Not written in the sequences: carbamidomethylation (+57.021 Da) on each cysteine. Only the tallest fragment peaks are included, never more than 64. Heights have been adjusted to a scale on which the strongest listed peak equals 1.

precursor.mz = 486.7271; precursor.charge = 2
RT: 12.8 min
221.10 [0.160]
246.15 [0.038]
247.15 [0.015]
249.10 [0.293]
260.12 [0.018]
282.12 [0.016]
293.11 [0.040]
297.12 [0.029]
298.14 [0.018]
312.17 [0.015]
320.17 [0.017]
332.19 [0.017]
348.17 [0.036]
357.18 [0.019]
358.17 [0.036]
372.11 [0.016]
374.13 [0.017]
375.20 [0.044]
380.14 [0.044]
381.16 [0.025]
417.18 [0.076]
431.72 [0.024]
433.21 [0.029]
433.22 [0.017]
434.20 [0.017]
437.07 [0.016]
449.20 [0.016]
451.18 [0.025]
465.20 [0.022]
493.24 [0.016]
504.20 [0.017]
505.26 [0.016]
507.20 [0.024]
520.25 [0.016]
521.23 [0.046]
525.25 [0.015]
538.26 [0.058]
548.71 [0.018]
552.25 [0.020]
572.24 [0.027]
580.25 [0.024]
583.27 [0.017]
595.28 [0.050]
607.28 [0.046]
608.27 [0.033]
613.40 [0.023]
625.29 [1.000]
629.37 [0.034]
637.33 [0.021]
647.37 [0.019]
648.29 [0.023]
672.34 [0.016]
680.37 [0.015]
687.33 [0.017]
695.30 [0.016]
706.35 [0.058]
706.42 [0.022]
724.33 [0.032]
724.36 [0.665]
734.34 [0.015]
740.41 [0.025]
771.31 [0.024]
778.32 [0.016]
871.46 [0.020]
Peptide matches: {"(-17.03)-QHVSYEAR": "confident"}
Backbone bonds with an ion: 5 of 7
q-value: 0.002
From protein: LOW QUALITY PROTEIN: alpha-2-macroglobulin-like (LOC113115112, A0A6P6QY62)
Location: 706-713
Observed mass: 971.440 Da
Fragment assignments:
246.15 → y2
375.20 → y3
538.26 → y4
625.29 → y5
724.36 → y6
249.10 → b2
348.17 → b3
357.18 → y3-H2O
358.17 → y3-NH3
520.25 → y4-H2O
521.23 → y4-NH3
607.28 → y5-H2O
608.27 → y5-NH3
706.35 → y6-H2O
417.18 → b4-H2O
580.25 → b5-H2O
221.10 → a2
320.17 → a3
293.11 → int YE
380.14 → int SYE
451.18 → int SYEA

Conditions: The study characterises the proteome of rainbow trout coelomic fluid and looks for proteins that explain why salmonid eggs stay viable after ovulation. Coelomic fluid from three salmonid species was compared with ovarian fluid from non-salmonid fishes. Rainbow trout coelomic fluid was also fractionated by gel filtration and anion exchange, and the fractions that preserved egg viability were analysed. Proteolysis: trypsin. The peptides were measured on timsTOF Pro.